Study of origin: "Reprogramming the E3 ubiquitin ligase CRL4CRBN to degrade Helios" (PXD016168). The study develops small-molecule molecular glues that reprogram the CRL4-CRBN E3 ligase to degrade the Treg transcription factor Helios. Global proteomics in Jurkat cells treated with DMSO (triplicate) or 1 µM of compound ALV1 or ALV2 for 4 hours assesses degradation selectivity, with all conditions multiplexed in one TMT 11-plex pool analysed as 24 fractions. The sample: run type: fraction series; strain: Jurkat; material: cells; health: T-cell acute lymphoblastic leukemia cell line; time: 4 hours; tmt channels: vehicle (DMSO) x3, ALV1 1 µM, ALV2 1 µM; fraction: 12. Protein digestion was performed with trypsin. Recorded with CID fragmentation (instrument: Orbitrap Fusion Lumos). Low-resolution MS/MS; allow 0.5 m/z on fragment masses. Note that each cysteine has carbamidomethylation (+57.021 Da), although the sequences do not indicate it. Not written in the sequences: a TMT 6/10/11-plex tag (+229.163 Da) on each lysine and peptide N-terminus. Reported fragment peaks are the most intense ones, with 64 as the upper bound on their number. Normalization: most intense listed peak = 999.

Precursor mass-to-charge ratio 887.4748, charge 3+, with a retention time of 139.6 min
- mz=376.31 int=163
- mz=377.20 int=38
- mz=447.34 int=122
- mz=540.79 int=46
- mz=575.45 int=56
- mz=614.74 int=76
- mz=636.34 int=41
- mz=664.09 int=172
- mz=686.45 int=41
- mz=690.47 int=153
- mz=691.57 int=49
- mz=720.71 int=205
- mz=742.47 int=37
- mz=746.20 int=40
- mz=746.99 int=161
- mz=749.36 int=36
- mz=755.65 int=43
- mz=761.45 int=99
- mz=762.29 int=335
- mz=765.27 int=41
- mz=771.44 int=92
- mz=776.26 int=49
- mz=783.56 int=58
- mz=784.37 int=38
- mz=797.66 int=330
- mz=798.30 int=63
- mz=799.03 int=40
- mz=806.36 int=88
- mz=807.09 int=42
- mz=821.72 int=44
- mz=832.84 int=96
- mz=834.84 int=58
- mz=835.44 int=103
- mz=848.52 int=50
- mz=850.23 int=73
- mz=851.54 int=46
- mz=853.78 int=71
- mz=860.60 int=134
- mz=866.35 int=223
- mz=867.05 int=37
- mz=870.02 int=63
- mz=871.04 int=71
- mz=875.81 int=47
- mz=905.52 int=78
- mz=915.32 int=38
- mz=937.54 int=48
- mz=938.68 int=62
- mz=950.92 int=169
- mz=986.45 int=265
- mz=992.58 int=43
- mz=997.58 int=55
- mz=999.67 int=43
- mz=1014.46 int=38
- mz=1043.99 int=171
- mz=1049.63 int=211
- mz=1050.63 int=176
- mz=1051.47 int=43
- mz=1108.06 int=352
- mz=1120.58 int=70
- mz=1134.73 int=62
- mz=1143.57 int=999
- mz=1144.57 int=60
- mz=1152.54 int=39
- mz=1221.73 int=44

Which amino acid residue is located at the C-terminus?
Lysine (K)

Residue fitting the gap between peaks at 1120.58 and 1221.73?
Observed 101.15, residue mass 101.05, matched to threonine (T).

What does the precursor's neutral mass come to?
2659.403 Da, where the mass equals 3 times (m/z − 1.00728).

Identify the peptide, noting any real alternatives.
{"HQVMINQFVLTAGCAADQAK": "confident, 99%"}

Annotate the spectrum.
y_1	376.31
y_1 iso1	377.20
y_2	447.34
y_3	575.45
b_9++	664.09
y_4	690.47
y_4 iso1	691.57
b_10++	720.71
y_5	761.45
b_12-H2O++	797.66
b_12++	806.36
b_13++	835.44
b_15++	950.92
b_16++	986.45
y_7	992.58
b_17++	1043.99
y_8	1049.63
y_8 iso1	1050.63
y_9	1120.58
y_10	1221.73

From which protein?
UBA-like domain-containing protein 1 (UBALD1, Q8TB05), residues 10 to 29.

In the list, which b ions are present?
b9, b10, b12, b13, b15, b16 and b17.

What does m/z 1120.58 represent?
At m/z 1120.58: y_9, corresponding to the last 9 residues (AGCAADQAK), charge 1+.